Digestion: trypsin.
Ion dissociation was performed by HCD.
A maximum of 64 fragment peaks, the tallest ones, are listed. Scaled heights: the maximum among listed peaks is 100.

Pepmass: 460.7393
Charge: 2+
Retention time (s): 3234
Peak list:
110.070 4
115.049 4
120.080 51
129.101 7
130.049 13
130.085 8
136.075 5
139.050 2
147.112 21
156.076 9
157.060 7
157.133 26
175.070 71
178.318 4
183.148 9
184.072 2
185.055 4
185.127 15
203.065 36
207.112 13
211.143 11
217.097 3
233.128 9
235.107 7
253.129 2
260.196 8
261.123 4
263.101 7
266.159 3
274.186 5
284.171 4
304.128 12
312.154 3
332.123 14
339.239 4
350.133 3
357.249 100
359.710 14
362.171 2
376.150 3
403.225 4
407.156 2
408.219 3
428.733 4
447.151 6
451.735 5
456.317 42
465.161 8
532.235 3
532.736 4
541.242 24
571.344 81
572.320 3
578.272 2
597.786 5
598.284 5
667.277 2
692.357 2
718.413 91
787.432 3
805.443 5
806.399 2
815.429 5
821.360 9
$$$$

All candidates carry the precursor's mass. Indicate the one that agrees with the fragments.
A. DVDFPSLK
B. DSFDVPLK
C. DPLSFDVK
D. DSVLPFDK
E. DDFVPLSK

B. How many b and y ions match? 4 for A, 12 for B, 3 for C, 6 for D and 3 for E.

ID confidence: confident, 99%
Peaks accounted for:
* 120.080 = immonium F
* 129.101 = y1-18
* 130.085 = y1-17
* 147.112 = y1
* 175.070 = a2
* 183.148 = int(PL-28)
* 185.055 = b2-18
* 203.065 = b2
* 207.112 = int(SF-28)
* 211.143 = int(PL)
* 217.097 = int(SF-18)
* 235.107 = int(SF)
* 260.196 = y2
* 263.101 = int(FD)
* 312.154 = int(DVP)
* 332.123 = b3-18
* 339.239 = y3-18
* 350.133 = b3
* 357.249 = y3
* 359.710 = y6^2
* 362.171 = int(FDV)
* 403.225 = y7^2
* 447.151 = b4-18
* 451.735 = precursor-18^2
* 456.317 = y4
* 465.161 = b4
* 571.344 = y5
* 718.413 = y6
* 787.432 = y7-18
* 805.443 = y7